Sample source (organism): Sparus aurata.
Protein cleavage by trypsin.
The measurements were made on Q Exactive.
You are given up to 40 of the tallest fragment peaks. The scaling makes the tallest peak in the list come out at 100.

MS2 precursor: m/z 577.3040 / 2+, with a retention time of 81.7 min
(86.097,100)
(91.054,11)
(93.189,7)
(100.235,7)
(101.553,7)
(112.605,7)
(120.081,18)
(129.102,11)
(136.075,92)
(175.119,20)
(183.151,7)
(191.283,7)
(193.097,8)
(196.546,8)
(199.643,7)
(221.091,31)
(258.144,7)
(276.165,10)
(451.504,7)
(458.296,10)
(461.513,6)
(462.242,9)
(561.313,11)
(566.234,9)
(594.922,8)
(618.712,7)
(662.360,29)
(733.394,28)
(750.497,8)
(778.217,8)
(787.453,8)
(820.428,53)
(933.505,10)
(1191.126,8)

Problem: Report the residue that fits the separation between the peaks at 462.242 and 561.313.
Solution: Observed difference: 99.071. Matching residue: valine (V). Residue mass: 99.068.

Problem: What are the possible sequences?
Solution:
1) YGLSATVWTR (very high, 99%)

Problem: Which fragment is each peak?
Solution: 175.119 -> y1, 276.165 -> y2, 462.242 -> y3, 561.313 -> y4, 662.360 -> y5, 733.394 -> y6, 820.428 -> y7, 933.505 -> y8, 221.091 -> b2, 193.097 -> a2, 258.144 -> int(GLS), 86.097 -> immonium L/I, 136.075 -> immonium Y

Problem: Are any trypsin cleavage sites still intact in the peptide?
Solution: None were missed.

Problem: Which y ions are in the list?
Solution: y1, y2, y3, y4, y5, y6, y7 and y8.

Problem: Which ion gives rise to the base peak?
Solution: m/z 86.097 represents immonium L/I, namely the immonium ion of leucine or isoleucine.

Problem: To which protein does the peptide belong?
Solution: 2-aminomuconic semialdehyde dehydrogenase (ALDH8A1, A0A671W9X5), residues 418 to 427.